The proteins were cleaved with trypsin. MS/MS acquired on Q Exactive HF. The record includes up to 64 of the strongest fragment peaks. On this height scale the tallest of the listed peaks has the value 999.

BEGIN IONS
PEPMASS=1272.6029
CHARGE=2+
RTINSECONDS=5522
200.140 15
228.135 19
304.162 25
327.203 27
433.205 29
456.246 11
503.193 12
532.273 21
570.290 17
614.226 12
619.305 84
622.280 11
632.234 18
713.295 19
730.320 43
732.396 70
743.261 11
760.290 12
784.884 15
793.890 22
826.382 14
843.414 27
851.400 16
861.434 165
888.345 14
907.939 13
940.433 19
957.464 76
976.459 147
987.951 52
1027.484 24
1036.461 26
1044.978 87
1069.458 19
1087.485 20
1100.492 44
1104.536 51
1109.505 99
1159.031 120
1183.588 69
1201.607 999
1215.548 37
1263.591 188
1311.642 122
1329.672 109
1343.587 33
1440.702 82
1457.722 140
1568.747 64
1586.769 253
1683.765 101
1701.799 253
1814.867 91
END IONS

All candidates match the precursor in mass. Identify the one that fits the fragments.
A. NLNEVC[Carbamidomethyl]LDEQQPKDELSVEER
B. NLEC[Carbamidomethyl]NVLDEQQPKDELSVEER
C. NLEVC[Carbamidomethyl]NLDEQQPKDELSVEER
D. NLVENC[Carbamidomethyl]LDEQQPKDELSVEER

Result: D, NLVENC[Carbamidomethyl]LDEQQPKDELSVEER.

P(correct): 0.99
Marked peaks:
y10: 1201.607
y13: 1586.769
y14: 1701.799
p-H2O 2+: 1263.591
y7: 861.434
y8: 976.459
y12: 1457.722
y11-H2O: 1311.642
y19 2+: 1159.031
y11: 1329.672
b14: 1683.765
y18 2+: 1109.505
y15: 1814.867
y17 2+: 1044.978
y5: 619.305
y12-NH3: 1440.702
y6: 732.396
y10-H2O: 1183.588
b13: 1568.747
y16 2+: 987.951
y18-H2O 2+: 1100.492
b6: 730.320
b10: 1215.548
b11: 1343.587
y3: 433.205
b7: 843.414
b3: 327.203
y17-NH3 2+: 1036.461
y2: 304.162
y13 2+: 793.890
y4: 532.273
b9: 1087.485
b9-H2O: 1069.458
b8-H2O: 940.433
b6-NH3: 713.295
b2: 228.135
b5: 570.290
y14 2+: 851.400
a2: 200.140
b13 2+: 784.884
b7-NH3: 826.382
y15 2+: 907.939
VENC[Carbamidomethyl] internal: 503.193
b4: 456.246